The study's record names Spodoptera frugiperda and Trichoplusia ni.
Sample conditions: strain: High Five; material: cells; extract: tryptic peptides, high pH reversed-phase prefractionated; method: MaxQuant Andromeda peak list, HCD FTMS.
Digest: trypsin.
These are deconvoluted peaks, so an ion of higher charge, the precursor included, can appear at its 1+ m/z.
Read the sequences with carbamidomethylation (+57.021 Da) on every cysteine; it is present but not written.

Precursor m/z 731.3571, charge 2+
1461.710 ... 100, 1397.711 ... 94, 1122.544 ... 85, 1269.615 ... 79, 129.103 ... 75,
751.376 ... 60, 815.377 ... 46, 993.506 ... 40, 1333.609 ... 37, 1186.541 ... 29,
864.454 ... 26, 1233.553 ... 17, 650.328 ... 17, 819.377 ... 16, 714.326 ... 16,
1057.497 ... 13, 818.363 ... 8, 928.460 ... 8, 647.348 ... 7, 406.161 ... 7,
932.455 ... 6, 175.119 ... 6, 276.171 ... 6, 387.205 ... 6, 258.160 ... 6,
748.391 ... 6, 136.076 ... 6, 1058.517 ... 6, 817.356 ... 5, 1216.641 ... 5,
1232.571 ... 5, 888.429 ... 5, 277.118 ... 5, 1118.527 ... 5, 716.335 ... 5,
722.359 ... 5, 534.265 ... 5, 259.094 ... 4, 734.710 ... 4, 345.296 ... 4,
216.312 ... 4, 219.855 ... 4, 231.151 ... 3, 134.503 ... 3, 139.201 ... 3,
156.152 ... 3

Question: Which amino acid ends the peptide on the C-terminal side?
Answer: Arginine (R)

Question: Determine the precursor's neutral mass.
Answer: The value is 1460.700 Da, the product of (m/z − 1.00728) and 2.

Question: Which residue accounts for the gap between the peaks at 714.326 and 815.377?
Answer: The observed gap, 101.051, agrees with the residue mass of threonine (T), 101.048.

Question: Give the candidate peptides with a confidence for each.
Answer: KFEEITGTFSM[Oxidation]R
Confidence: confident, 99%
Alternative assignments: none

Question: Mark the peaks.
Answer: {"y(1)": 175.119, "y(6)": 714.326, "y(7)": 815.377, "y(8)": 928.460, "y(9)": 1057.497, "y(10)": 1186.541, "y(11)": 1333.609, "b(2)": 276.171, "b(4)": 534.265, "b(5)": 647.348, "b(6)": 748.391, "y(6)-CH4SO": 650.328, "y(7)-CH4SO": 751.376, "y(9)-CH4SO": 993.506, "y(11)-CH4SO": 1269.615, "b(2)-H2O": 258.160, "b(3)-H2O": 387.205, "b(10)-H2O": 1122.544, "prec-H2O^2+": 722.359, "prec": 1461.710, "internal FEE": 406.161}

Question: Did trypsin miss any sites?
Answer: The sequence shows 1: after K1.